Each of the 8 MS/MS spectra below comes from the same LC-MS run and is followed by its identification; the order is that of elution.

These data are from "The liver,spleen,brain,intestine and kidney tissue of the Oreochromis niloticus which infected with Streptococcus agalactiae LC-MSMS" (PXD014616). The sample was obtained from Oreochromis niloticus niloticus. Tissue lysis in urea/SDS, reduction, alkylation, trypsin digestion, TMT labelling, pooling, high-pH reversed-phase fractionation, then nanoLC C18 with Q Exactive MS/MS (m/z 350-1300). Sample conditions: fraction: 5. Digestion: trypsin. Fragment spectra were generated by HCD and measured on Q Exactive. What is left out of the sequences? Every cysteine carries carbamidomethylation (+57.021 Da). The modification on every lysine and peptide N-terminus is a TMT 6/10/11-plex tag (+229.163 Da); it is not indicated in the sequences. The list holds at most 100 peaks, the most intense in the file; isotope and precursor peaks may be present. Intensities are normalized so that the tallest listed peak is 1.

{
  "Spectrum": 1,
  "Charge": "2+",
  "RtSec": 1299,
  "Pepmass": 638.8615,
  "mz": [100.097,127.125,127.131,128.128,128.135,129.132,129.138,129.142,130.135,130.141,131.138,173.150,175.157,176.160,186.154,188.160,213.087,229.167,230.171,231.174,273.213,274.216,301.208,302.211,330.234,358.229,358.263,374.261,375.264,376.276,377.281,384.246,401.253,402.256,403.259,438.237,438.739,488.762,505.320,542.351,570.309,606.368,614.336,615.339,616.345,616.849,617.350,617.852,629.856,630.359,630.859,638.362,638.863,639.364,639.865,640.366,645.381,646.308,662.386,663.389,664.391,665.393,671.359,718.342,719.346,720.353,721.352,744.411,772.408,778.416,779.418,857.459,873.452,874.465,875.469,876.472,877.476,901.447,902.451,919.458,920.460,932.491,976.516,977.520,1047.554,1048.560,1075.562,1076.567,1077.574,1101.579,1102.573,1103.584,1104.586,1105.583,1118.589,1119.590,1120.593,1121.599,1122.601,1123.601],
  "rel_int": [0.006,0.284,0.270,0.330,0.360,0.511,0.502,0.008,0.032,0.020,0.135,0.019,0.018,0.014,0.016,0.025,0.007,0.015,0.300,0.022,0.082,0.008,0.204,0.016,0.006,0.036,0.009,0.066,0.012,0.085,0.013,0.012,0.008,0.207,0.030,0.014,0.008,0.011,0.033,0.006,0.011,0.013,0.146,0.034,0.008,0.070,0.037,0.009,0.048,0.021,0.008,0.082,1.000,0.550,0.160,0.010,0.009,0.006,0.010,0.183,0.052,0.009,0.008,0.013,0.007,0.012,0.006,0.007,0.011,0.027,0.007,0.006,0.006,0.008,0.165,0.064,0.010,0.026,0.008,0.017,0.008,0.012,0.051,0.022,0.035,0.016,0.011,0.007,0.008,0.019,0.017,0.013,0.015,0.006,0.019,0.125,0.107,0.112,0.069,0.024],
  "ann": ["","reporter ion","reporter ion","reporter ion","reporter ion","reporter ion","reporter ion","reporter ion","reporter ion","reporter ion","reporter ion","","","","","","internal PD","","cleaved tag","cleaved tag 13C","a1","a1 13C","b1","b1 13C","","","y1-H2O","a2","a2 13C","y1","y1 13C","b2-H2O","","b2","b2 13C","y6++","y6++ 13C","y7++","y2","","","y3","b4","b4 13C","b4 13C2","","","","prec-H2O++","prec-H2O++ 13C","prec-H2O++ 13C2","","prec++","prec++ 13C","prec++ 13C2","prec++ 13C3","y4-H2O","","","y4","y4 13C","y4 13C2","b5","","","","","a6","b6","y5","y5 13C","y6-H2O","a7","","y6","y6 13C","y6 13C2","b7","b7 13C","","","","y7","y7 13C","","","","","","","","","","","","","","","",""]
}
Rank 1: ATPDGTEK [99%]
Formula: C49[13C]8H95N11[15N]2O19
Mass error: +0.6 ppm
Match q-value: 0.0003

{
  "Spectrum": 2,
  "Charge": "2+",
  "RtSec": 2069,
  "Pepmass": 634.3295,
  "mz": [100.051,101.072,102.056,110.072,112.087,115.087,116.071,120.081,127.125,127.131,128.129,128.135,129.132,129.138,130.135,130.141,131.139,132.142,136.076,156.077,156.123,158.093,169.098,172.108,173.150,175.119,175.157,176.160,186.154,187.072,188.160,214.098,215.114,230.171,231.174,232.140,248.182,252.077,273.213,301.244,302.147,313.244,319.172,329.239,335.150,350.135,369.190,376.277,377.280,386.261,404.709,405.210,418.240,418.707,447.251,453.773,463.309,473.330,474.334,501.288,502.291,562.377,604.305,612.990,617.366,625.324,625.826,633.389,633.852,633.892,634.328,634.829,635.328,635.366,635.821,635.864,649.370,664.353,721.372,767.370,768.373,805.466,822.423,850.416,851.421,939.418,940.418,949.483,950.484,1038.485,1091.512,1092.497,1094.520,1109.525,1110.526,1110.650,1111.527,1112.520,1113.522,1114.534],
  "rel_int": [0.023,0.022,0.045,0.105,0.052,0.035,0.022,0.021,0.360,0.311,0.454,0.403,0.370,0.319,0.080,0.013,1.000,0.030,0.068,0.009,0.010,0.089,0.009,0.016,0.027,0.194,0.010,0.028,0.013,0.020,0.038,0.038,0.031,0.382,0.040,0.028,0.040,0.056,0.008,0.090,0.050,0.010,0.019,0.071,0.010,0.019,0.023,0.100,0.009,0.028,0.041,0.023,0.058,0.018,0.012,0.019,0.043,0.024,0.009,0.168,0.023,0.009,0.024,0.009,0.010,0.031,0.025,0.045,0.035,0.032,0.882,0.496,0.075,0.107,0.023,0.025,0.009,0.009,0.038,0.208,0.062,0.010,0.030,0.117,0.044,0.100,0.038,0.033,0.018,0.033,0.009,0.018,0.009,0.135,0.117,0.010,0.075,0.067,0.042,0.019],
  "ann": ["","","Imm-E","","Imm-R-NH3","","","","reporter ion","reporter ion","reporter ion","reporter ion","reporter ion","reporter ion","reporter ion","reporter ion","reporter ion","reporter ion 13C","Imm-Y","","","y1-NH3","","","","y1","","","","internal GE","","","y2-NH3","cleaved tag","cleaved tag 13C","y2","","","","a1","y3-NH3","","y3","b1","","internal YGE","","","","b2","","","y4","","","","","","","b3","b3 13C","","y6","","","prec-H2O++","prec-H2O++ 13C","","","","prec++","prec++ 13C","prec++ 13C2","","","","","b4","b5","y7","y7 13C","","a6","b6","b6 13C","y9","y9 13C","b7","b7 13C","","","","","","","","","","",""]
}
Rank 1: VGDYGEVSGR [99%]
Formula: C51[13C]4H87N14[15N]O19
Mass error: +2.9 ppm
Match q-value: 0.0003

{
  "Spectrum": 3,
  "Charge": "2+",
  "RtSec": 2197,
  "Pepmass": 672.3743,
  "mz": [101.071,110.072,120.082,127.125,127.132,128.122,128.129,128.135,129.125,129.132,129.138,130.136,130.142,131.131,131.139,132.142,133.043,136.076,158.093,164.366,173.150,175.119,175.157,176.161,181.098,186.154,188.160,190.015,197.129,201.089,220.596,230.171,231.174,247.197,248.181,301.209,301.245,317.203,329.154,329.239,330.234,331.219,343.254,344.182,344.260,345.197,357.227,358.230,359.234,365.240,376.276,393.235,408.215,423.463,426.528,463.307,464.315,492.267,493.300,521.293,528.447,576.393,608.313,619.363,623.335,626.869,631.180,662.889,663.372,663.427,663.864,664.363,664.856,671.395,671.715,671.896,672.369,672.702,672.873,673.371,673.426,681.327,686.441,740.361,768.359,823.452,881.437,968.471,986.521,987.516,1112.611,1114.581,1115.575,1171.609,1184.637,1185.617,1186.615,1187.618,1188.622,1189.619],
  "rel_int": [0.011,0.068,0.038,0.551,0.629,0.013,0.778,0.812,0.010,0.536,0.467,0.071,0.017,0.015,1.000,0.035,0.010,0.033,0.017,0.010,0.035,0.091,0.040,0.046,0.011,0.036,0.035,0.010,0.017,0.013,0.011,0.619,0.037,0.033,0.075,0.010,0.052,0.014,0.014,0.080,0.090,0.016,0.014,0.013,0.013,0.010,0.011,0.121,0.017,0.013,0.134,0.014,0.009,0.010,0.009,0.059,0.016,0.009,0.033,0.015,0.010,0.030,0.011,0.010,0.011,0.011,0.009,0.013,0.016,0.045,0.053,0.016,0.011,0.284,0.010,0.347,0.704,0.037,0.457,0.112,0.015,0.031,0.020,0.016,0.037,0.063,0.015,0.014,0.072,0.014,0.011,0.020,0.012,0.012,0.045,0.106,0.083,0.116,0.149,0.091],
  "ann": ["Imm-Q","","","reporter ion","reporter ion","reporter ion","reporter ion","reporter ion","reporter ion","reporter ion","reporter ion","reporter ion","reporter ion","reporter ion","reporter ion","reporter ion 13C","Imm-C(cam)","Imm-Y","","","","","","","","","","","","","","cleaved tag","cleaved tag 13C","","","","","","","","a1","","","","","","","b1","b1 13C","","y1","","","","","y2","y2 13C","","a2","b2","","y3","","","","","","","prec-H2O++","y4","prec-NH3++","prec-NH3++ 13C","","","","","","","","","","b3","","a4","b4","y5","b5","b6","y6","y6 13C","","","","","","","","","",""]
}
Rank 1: QYCSLSK [99%]
Formula: C53[13C]8H100N12[15N]2O17S
Mass error: +1.5 ppm
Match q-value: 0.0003

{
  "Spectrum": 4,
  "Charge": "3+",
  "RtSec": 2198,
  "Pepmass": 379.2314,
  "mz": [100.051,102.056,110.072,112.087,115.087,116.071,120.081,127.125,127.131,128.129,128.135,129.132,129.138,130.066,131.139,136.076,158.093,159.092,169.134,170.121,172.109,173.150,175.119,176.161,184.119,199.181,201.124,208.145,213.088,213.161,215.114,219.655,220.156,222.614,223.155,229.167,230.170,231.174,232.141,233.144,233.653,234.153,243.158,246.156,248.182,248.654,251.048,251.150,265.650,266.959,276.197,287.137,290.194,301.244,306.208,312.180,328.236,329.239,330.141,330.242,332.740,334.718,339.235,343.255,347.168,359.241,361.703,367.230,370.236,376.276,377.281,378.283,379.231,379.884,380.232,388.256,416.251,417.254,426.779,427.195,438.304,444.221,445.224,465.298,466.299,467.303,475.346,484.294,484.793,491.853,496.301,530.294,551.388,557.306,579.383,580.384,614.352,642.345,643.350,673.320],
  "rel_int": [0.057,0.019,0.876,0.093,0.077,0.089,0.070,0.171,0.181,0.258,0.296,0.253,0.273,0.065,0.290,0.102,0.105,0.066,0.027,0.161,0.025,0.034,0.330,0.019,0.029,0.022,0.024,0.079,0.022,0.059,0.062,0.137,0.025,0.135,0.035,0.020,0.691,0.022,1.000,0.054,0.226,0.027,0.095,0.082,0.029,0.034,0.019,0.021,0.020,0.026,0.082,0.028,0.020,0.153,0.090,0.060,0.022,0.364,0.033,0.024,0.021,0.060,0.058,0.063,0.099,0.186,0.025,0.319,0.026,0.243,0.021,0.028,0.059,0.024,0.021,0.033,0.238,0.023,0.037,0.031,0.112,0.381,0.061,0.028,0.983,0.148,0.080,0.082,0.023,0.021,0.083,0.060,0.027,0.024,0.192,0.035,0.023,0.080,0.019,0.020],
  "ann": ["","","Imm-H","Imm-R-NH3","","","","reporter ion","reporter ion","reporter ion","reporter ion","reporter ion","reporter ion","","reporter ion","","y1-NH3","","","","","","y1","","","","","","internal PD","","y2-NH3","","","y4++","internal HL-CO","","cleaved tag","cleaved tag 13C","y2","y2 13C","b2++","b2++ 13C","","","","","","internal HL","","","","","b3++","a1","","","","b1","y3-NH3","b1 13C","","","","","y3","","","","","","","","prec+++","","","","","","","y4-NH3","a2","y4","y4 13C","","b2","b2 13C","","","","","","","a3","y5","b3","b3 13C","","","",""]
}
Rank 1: VHLIPDGR [99%]
Formula: C48[13C]4H87N14[15N]O13
Mass error: +1.0 ppm
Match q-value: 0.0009

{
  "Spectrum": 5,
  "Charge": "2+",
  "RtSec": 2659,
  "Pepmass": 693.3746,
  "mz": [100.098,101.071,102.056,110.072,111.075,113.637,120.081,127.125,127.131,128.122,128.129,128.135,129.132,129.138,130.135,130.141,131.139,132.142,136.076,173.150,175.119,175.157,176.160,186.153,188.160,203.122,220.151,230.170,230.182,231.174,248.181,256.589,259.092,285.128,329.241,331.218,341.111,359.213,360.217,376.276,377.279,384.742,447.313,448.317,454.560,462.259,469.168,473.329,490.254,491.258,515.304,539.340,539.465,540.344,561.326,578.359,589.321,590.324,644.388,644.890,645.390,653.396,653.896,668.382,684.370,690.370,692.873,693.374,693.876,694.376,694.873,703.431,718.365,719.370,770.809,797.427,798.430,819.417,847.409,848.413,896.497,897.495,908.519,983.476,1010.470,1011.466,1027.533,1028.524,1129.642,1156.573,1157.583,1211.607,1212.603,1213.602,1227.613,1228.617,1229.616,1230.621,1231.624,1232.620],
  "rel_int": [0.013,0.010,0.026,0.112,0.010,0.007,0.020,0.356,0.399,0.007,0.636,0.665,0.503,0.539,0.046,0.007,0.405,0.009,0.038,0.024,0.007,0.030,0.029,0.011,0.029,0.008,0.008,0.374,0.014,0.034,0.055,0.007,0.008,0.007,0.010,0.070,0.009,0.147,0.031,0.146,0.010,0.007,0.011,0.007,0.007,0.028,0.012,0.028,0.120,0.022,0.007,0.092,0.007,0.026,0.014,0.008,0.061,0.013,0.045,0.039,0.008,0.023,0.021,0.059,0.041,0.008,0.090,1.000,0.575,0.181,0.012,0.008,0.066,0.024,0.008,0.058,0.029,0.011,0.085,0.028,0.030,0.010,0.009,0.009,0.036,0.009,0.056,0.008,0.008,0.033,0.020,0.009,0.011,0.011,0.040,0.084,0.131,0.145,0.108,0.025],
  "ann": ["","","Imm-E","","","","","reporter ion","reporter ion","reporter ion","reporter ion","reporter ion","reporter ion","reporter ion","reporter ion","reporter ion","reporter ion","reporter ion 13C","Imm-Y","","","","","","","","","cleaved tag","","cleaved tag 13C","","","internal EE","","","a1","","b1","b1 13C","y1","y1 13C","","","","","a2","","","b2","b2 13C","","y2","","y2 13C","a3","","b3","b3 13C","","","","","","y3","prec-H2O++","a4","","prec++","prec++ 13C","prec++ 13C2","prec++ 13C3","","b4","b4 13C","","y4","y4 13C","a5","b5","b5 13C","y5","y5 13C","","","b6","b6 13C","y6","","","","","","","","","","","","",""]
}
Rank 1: EMVEEYK [99%]
Formula: C56[13C]8H102N10[15N]2O19S
Mass error: +2.3 ppm
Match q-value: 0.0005

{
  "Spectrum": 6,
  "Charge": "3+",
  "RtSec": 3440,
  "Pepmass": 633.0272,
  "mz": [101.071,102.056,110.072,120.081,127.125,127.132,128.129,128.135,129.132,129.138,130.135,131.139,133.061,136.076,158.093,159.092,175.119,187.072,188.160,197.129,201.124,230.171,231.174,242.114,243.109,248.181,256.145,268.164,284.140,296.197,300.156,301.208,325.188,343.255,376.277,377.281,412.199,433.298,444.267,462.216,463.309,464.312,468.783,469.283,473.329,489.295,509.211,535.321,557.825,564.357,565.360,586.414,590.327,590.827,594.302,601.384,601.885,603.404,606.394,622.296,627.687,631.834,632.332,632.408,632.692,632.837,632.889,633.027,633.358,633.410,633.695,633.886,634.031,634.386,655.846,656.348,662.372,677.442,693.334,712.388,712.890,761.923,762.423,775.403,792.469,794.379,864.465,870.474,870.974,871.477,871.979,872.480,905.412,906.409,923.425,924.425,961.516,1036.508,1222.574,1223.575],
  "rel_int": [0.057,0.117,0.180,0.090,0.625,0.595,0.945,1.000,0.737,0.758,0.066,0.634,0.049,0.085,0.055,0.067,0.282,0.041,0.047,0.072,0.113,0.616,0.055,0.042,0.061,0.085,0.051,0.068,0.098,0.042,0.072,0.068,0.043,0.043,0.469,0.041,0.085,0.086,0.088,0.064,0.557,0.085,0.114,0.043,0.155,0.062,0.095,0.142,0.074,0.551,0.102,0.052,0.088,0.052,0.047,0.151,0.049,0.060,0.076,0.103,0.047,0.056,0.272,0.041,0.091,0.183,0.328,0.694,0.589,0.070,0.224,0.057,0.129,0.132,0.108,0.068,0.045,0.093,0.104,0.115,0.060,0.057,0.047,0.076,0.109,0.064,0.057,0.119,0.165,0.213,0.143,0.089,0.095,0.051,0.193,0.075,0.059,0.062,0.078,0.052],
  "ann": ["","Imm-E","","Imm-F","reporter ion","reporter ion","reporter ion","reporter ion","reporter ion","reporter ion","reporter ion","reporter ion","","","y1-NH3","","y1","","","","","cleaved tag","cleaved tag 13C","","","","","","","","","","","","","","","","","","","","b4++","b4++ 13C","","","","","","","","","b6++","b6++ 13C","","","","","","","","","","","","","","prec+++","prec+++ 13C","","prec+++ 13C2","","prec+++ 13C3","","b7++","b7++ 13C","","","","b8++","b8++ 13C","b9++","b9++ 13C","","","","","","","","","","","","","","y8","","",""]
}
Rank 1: SFKDNEMLVLSR [90%]
Formula: C78[13C]8H143N19[15N]2O24S
Mass error: +2.8 ppm
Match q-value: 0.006

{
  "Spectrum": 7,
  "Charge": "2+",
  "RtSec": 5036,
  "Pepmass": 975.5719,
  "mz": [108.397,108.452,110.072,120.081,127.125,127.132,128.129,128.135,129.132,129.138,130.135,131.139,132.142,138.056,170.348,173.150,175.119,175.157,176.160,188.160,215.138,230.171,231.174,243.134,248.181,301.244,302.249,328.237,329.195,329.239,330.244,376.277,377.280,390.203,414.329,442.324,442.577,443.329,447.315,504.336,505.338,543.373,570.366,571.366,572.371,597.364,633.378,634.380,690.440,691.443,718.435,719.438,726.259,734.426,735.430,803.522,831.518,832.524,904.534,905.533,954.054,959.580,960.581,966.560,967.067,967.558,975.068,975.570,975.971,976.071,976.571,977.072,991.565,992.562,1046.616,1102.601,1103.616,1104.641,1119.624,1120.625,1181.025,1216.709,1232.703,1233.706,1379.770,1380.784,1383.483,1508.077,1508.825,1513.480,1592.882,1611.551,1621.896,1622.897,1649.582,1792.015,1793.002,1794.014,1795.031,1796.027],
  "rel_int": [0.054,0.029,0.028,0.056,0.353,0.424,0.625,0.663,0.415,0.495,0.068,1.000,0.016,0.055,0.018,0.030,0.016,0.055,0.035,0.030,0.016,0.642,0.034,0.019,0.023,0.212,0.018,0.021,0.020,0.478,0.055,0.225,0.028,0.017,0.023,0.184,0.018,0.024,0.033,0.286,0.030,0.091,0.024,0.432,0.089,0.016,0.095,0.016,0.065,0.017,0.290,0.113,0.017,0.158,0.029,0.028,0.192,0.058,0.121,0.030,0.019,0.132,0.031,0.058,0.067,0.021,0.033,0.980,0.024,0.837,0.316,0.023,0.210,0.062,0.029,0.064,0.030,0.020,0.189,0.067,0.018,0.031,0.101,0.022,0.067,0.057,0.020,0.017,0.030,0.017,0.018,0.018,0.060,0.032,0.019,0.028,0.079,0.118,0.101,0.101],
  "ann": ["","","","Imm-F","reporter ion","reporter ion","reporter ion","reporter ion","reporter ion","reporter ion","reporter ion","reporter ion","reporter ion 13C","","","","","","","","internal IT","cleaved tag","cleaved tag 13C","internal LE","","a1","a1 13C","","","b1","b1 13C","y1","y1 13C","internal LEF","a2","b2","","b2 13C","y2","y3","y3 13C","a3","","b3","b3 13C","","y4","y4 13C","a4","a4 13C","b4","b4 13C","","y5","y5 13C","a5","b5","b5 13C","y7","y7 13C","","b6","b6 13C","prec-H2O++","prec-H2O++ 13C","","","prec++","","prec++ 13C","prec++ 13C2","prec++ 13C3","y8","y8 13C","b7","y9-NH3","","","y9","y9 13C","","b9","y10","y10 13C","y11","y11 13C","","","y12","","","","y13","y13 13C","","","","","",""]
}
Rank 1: VLEFIQSGITEGAK [99%]
Formula: C83[13C]8H150N18[15N]2O26
Mass error: +2.7 ppm
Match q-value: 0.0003

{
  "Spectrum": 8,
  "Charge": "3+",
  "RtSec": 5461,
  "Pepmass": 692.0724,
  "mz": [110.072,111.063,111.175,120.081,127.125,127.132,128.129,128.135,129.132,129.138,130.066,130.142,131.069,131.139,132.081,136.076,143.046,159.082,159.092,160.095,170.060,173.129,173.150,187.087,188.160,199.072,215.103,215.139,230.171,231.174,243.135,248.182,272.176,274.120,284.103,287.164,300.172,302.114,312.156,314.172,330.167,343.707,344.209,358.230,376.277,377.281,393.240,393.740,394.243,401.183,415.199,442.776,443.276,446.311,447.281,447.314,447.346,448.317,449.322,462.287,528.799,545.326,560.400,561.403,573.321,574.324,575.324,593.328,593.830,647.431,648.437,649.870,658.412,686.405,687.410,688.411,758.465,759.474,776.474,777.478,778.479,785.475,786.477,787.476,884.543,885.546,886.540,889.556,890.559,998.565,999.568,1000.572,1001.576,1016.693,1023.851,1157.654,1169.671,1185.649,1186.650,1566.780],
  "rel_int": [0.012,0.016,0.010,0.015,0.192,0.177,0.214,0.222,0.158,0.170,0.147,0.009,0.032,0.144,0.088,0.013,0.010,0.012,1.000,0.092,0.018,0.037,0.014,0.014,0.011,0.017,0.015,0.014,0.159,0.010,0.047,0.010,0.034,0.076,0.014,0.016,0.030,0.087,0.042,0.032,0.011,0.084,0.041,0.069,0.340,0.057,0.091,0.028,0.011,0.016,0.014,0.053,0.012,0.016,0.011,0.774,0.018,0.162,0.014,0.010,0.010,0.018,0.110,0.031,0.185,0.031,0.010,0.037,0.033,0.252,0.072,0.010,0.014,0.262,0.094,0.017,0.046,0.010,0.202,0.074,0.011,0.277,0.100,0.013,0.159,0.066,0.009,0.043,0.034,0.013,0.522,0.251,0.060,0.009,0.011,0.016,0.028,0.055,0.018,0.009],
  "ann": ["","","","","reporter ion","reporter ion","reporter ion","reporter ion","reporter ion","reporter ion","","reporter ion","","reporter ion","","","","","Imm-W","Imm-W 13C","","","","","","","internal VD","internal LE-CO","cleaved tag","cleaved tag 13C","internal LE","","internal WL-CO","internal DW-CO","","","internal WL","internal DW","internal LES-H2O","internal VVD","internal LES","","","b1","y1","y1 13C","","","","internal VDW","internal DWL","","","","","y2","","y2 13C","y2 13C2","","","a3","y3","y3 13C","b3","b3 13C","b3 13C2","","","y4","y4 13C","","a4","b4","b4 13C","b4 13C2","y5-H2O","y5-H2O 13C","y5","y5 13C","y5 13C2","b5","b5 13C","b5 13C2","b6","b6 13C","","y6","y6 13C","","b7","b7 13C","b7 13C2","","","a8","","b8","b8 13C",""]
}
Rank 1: QSQLVVDWLESIAK [99%]
Formula: C89[13C]8H158N20[15N]2O27
Mass error: +3.7 ppm
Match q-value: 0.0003